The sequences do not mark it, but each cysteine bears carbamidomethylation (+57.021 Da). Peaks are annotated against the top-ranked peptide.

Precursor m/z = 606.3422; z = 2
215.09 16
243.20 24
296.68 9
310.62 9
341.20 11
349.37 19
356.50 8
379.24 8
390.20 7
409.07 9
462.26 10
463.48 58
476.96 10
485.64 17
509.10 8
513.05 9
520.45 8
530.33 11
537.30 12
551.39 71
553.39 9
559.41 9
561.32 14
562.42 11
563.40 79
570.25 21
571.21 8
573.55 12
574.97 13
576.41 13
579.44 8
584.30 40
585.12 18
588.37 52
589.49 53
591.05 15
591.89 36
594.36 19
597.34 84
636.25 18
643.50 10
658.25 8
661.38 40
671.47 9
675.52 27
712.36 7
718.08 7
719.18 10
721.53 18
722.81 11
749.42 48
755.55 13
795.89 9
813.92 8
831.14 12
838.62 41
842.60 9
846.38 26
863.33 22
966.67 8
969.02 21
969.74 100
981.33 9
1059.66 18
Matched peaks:
969.74,y8
597.34,parent-H2O^2
463.48,y4
749.42,b6
838.62,y7
675.52,y6
243.20,b2
349.37,y3
1059.66,b9
636.25,b5
485.64,y8^2
576.41,y5
537.30,b4
559.41,y5-NH3
Likeliest peptide: LEMYVLNPVK[Label:13C(6)] [99%]
PTMs: a heavy SILAC label on K10 | Chemical formula: C50[13C]6H92N12O15S | Share of listed intensity explained: 36% | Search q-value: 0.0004 | Protein: Microtubule-associated protein 1B (Map1b, P14873) | Location: 420-429 | Measured neutral mass: 1210.670 Da

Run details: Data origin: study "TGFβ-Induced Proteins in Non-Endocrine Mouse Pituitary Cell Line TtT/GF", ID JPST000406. Taxonomy: Mus musculus. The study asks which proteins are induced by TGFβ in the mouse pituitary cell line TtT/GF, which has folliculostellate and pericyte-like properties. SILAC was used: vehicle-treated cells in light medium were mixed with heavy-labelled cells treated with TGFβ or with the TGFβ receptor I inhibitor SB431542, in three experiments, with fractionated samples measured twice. Recorded for this sample: strain: TtT/GF; material: cultured cells; silac mix: vehicle (light) and TGFβ (heavy); fraction: fraction 13. enzyme=trypsin. Acquired on LTQ Orbitrap. Expect fragment mass errors of up to 0.5 m/z.